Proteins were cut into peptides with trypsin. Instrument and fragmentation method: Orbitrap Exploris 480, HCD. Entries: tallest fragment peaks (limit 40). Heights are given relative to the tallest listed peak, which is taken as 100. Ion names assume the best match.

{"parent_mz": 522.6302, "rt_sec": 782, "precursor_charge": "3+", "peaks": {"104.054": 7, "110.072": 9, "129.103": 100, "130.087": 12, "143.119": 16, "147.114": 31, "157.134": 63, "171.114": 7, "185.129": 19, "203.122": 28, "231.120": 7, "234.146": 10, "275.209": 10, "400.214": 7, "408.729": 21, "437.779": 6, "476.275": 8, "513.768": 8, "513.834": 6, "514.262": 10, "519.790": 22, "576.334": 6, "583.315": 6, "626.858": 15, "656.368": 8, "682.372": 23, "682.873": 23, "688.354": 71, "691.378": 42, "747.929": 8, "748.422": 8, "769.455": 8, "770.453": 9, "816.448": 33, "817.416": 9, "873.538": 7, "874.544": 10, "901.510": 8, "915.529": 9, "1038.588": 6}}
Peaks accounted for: imm. H at 110.07, y1-H2O at 129.10, y1-NH3 at 130.09, y1 at 147.11, a2 at 157.13, b2 at 185.13, y2 at 275.21, y8++ at 519.79, y9++ at 576.33, y10++ at 626.86, y11-H2O++ at 682.37, y11-H2O++ isotope at 682.87, y11++ at 691.38, y12++ at 747.93, y7 at 901.51
Rank 1: ALETIHQQIQEKK, 99%
Modifications: none
Theoretical neutral mass: 1564.8573 Da
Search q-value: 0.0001
Source protein: Uncharacterized protein (C3Y92_09425, A0A4P6HN40)
Measured neutral mass: 1564.869 Da
Order not shown by the fragments: Q7-E11